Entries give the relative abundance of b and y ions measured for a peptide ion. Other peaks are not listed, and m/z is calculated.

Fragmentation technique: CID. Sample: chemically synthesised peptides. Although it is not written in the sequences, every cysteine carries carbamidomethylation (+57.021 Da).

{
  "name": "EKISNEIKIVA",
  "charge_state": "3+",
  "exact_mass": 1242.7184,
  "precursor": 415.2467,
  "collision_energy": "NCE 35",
  "ions": {"129.576": [61, "b2++"], "189.123": [91, "y2"], "215.655": [379, "y4++"], "258.145": [45, "b2"], "272.197": [30, "y5++"], "286.656": [30, "b5++"], "302.207": [30, "y3"], "336.718": [61, "y6++"], "371.229": [166, "b3"], "393.740": [166, "y7++"], "407.719": [45, "b7++"], "430.302": [166, "y4"], "458.261": [45, "b4"], "471.766": [61, "b8++"], "493.798": [76, "y9++"], "528.308": [227, "b9++"], "543.386": [30, "y5"], "557.845": [272, "y10++"], "572.304": [61, "b5"], "577.843": [999, "b10++"], "701.346": [15, "b6"], "814.430": [45, "b7"], "873.504": [30, "y8"], "942.525": [30, "b8"]}
}

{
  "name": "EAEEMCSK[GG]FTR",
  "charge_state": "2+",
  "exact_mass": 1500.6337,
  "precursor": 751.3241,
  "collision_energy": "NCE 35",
  "ions": {"276.167": [170, "y2"], "330.130": [60, "b3"], "423.235": [559, "y3"], "456.721": [30, "y6++"], "459.172": [80, "b4"], "522.242": [120, "y7++"], "540.210": [10, "b8++"], "586.763": [130, "y8++"], "590.213": [100, "b5"], "651.284": [290, "y9++"], "664.268": [20, "b10++"], "665.373": [210, "y4"], "686.803": [280, "y10++"], "837.275": [20, "b7"], "912.436": [999, "y6"], "1043.476": [609, "y7"], "1079.413": [120, "b8"], "1172.519": [250, "y8"], "1226.482": [100, "b9"], "1301.561": [30, "y9"], "1327.529": [110, "b10"]}
}

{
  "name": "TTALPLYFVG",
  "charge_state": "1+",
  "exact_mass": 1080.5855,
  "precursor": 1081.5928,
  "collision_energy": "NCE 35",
  "ions": {"484.277": [20, "b5"], "485.239": [20, "y4"], "597.361": [90, "b6"], "695.376": [899, "y6"], "760.424": [350, "b7"], "808.460": [160, "y7"], "879.497": [110, "y8"], "907.492": [500, "b8"], "1006.561": [999, "b9"]}
}

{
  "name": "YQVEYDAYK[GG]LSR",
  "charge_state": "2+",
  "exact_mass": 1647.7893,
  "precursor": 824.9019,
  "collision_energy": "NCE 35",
  "ions": {"262.151": [110, "y2"], "292.129": [519, "b2"], "375.235": [290, "y3"], "391.198": [200, "b3"], "426.240": [40, "y6++"], "520.240": [180, "b4"], "565.285": [70, "y8++"], "617.373": [559, "y4"], "629.807": [20, "y9++"], "637.788": [40, "b9++"], "679.341": [340, "y10++"], "683.304": [150, "b5"], "694.330": [10, "b10++"], "737.846": [20, "b11++"], "743.370": [90, "y11++"], "780.436": [480, "y5"], "798.330": [180, "b6"], "851.473": [549, "y6"], "869.368": [100, "b7"], "966.500": [749, "y7"], "1032.431": [160, "b8"], "1129.564": [849, "y8"], "1258.606": [849, "y9"], "1274.569": [180, "b9"], "1357.675": [999, "y10"], "1387.653": [200, "b10"], "1474.685": [120, "b11"]}
}

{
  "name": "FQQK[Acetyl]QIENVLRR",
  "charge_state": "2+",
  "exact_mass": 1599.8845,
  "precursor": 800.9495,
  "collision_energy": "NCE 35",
  "ions": {"276.134": [210, "b2"], "331.220": [70, "y2"], "404.193": [130, "b3"], "444.304": [50, "y3"], "450.275": [20, "y7++"], "514.304": [300, "y8++"], "529.767": [40, "b8++"], "543.373": [80, "y4"], "574.298": [450, "b4"], "579.301": [80, "b9++"], "599.357": [200, "y9++"], "657.415": [989, "y5"], "663.386": [210, "y10++"], "702.357": [200, "b5"], "713.894": [110, "b11++"], "727.415": [220, "y11++"], "786.458": [110, "y6"], "815.441": [190, "b6"], "899.542": [170, "y7"], "944.484": [130, "b7"], "1027.601": [140, "y8"], "1058.526": [50, "b8"], "1157.595": [170, "b9"], "1197.706": [100, "y9"], "1325.765": [50, "y10"], "1426.780": [999, "b11"], "1453.823": [30, "y11"]}
}

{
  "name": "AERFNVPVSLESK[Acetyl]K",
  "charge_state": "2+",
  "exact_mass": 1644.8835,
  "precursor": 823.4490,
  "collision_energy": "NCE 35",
  "ions": {"317.218": [80, "y2"], "357.188": [50, "b3"], "404.250": [220, "y3"], "407.714": [20, "b7++"], "416.742": [10, "y7++"], "500.764": [20, "b9++"], "504.257": [60, "b4"], "514.803": [80, "y9++"], "533.293": [100, "y4"], "557.306": [10, "b10++"], "571.824": [10, "y10++"], "618.299": [130, "b5"], "621.828": [100, "b11++"], "646.377": [110, "y5"], "717.368": [819, "b6"], "723.409": [310, "y12++"], "733.409": [320, "y6"], "750.396": [80, "b13++"], "787.930": [30, "y13++"], "814.421": [420, "b7"], "832.477": [20, "y7"], "913.489": [380, "b8"], "929.530": [999, "y8"], "1000.521": [140, "b9"], "1028.599": [90, "y9"], "1113.605": [250, "b10"], "1142.642": [40, "y10"], "1242.648": [490, "b11"], "1289.710": [70, "y11"], "1329.680": [160, "b12"], "1499.785": [240, "b13"]}
}

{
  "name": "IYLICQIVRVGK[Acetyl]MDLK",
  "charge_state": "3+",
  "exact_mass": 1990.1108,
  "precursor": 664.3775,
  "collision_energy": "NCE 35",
  "ions": {"260.197": [20, "y2"], "277.155": [130, "b2"], "390.239": [70, "b3"], "494.784": [60, "y8++"], "503.323": [20, "b4"], "506.264": [10, "y4"], "544.318": [60, "y9++"], "580.336": [100, "b9++"], "600.860": [40, "y10++"], "629.871": [30, "b10++"], "658.381": [10, "b11++"], "676.370": [20, "y5"], "733.391": [50, "y6"], "743.434": [30, "b12++"], "744.905": [290, "y12++"], "791.412": [10, "b6"], "801.447": [330, "y13++"], "832.460": [30, "y7"], "857.989": [999, "y14++"], "866.468": [50, "b14++"], "904.496": [20, "b7"], "923.010": [30, "b15++"], "939.521": [140, "y15++"], "1003.565": [20, "b8"]}
}

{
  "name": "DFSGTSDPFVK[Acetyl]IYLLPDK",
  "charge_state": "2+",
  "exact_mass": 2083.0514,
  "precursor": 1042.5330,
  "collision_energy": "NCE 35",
  "ions": {"359.193": [569, "y3"], "472.277": [320, "y4"], "508.204": [20, "b5"], "585.361": [210, "y5"], "595.236": [130, "b6"], "612.283": [40, "b11++"], "639.379": [40, "y10++"], "668.825": [20, "b12++"], "687.905": [120, "y11++"], "710.263": [190, "b7"], "745.419": [130, "y12++"], "748.424": [470, "y6"], "750.356": [20, "b13++"], "788.935": [50, "y13++"], "806.898": [120, "b14++"], "839.459": [60, "y14++"], "861.508": [320, "y7"], "867.969": [170, "y15++"], "911.485": [430, "y16++"], "911.967": [120, "b16++"], "954.384": [80, "b9"], "985.019": [100, "y17++"], "1031.614": [539, "y8"], "1053.452": [110, "b10"], "1130.682": [90, "y9"], "1223.558": [50, "b11"], "1277.750": [40, "y10"], "1336.642": [380, "b12"], "1374.803": [999, "y11"], "1489.830": [420, "y12"], "1499.705": [140, "b13"], "1576.862": [270, "y13"], "1612.789": [330, "b14"], "1677.910": [30, "y14"], "1725.873": [689, "b15"], "1734.931": [50, "y15"], "1937.953": [20, "b17"]}
}